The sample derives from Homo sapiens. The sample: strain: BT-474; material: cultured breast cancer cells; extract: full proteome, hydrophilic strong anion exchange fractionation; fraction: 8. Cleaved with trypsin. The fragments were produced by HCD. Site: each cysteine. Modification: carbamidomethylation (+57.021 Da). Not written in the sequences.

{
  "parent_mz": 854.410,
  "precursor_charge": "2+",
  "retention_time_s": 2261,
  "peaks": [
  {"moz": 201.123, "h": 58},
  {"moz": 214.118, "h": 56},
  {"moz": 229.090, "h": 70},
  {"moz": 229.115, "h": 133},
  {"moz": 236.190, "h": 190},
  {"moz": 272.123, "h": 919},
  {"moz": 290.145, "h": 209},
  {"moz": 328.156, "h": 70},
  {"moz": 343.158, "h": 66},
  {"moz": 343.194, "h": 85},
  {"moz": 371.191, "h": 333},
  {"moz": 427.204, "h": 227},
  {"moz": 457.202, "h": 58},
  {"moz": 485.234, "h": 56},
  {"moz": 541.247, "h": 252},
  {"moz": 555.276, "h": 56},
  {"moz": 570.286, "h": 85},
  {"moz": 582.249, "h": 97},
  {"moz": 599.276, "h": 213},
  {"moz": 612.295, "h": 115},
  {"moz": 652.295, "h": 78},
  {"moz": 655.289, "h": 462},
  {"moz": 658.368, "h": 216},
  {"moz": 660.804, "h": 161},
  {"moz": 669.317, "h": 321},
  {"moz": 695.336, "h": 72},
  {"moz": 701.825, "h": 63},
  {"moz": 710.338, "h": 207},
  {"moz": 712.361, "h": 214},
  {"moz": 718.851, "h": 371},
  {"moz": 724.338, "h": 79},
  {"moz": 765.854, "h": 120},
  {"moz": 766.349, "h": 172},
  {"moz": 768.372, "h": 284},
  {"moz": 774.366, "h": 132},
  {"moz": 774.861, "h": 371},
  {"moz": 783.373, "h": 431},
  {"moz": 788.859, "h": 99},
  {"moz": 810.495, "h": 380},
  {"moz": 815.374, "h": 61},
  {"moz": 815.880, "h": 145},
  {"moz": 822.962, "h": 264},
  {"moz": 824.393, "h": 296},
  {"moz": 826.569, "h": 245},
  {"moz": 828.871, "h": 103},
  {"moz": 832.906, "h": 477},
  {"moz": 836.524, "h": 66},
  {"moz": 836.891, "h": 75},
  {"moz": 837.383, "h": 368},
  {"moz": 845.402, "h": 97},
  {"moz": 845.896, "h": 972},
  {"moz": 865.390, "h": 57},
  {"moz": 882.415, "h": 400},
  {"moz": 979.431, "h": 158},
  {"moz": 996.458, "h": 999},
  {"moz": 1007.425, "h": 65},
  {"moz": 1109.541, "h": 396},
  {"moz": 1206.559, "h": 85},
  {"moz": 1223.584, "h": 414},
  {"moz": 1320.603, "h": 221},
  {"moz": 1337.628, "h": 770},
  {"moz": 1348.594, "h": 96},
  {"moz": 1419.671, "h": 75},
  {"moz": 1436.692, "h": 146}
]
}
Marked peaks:
* 290.15 = y2 +DR
* 427.20 = y3 +H
* 541.25 = y4 +N
* 655.29 = y5 +N
* 768.37 = y6 +L
* 882.42 = y7 +N
* 996.46 = y8 +N
* 1109.54 = y9 +L
* 555.28 = y9++
* 1223.58 = y10 +N
* 612.30 = y10++
* 1337.63 = y11 +N
* 669.32 = y11++
* 1436.69 = y12 +V
* 718.85 = y12++
* 783.37 = y13++ +E
* 272.12 = b2 +(+43.01)-VE
* 371.19 = b3 +V
* 485.23 = b4 +N
* 599.28 = b5 +N
* 712.36 = b6 +L
* 865.39 = y7-NH3
* 979.43 = y8-NH3
* 1206.56 = y10-NH3
* 1320.60 = y11-NH3
* 660.80 = y11-NH3++
* 1419.67 = y12-NH3
* 710.34 = y12-NH3++
* 774.37 = y13-H2O++
* 774.86 = y13-NH3++
* 582.25 = b5-NH3
* 695.34 = b6-NH3
* 343.19 = a3
* 845.40 = precursor-H2O++
* 845.90 = precursor-NH3++
* 201.12 = internal EV-CO
* 214.12 = internal VN
* 229.09 = internal NN
* 229.12 = internal EV
* 343.16 = internal EVN
* 457.20 = internal EVNN
Candidate: (+43.01)-VEVNNLNNLNNHDR
Reliability: firm, 99%
PTMs: carbamylation on the N-terminus
Molecular formula: C68H110N26O26
Calculated mass: 1706.8085 Da
Source protein: Eukaryotic translation initiation factor 4E-binding protein 2 (EIF4EBP2, Q13542)
Protein positions: 93-106
Protein's organism: Homo sapiens
Neutral mass: 1706.805 Da